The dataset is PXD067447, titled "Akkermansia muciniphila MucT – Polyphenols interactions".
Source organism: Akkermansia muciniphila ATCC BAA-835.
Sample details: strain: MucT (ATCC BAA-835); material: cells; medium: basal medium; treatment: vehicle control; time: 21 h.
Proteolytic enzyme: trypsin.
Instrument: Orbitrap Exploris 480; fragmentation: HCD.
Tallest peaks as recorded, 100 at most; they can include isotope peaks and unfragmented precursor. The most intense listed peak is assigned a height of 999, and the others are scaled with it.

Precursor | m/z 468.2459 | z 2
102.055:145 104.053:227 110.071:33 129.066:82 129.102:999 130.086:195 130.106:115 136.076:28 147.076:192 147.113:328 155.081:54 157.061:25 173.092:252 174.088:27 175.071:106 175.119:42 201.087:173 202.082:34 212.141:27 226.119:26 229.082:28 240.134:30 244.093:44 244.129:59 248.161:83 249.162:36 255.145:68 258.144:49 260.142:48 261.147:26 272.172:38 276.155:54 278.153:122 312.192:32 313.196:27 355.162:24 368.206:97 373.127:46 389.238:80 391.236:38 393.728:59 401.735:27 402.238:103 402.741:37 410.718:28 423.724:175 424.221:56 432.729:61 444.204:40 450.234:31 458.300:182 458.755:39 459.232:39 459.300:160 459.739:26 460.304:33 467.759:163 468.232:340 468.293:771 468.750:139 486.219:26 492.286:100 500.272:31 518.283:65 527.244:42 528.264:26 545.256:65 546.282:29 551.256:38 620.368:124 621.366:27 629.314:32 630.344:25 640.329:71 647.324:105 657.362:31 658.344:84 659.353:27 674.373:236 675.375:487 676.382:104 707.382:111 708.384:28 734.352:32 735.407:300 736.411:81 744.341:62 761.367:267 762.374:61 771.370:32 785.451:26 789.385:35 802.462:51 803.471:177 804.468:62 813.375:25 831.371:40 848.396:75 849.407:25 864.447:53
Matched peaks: [(102.06, "E immonium"), (104.05, "M immonium"), (129.10, "y1-H2O"), (130.09, "y1-NH3"), (130.11, "y1-H2O isotope"), (147.11, "y1"), (173.09, "a2"), (201.09, "b2"), (260.14, "y2-H2O"), (278.15, "y2"), (368.21, "y6^2"), (391.24, "y3"), (423.72, "y7-H2O^2"), (432.73, "y7^2"), (444.20, "b4"), (492.29, "y4"), (527.24, "b5-H2O"), (545.26, "b5"), (630.34, "a6"), (640.33, "b6-H2O"), (658.34, "b6"), (659.35, "b6 isotope"), (735.41, "y6"), (736.41, "y6 isotope"), (771.37, "b7-H2O"), (789.39, "b7"), (864.45, "y7")]
Peptide call: AEDKTIMK
Probability correct: 0.99
PTMs: none
Elemental formula: C39H70N10O14S
Calculated monoisotopic mass: 934.4794 Da
Mass error: -2.3 ppm
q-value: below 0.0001
From protein: Twitching motility protein (Amuc_0165, B2ULW5)
Residues: 347-354
Order taken from the database: D3-K4